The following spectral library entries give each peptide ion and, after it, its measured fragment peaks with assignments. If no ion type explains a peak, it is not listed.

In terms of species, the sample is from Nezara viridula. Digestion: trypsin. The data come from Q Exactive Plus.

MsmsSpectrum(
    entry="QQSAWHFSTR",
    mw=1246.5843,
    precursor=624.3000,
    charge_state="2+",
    mz=[101.071,110.072,159.077,159.092,175.120,239.115,240.097,257.125,276.167,324.167,327.130,363.200,397.184,398.166,417.206,452.728,496.241,510.267,615.295,615.790,647.326,721.307,833.406,868.370,904.448,991.475],
    ab=[9,12,2,9,15,12,18,9,3,11,13,15,3,9,9,2,6,28,83,100,49,8,20,4,11,37],
    assignment=["a1","immonium H","internal SA","immonium W","y1","b2-H2O","b2-NH3","b2","y2","y5^2","b3-NH3","y3","b4-H2O","b4-NH3","y6^2","y7^2","y8^2","y4","precursor-H2O^2","precursor-NH3^2","y5","b6-NH3","y6","b7-NH3","y7","y8"]
)
Probability correct: 99%

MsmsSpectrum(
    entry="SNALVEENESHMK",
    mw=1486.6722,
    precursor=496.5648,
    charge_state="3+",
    mz=[110.071,129.102,130.087,147.113,157.133,174.088,185.056,185.128,185.165,201.123,202.082,213.160,229.118,256.093,273.119,278.153,284.197,299.172,369.176,415.211,428.685,437.690,493.206,502.239,551.746,608.284,631.285,643.806,745.330,856.356,874.369,985.398,1003.414,1102.485],
    ab=[34,74,21,40,36,9,26,32,33,52,100,15,31,14,39,20,5,5,13,13,10,8,28,19,38,5,15,5,33,14,46,18,60,22],
    assignment=["immonium H","y1-H2O","y1-NH3","y1","internal AL-CO","a2","b2-NH3","internal AL","internal LV-CO","internal VE-CO","b2","internal LV","internal VE","b3-NH3","b3","y2","internal ALV","internal NAL","b4-NH3","y3","y7-H2O^2","y7^2","y8-H2O^2","y4","y9^2","y10^2","y5","y11^2","y6","y7-H2O","y7","y8-H2O","y8","y9"]
)
Probability correct: 99%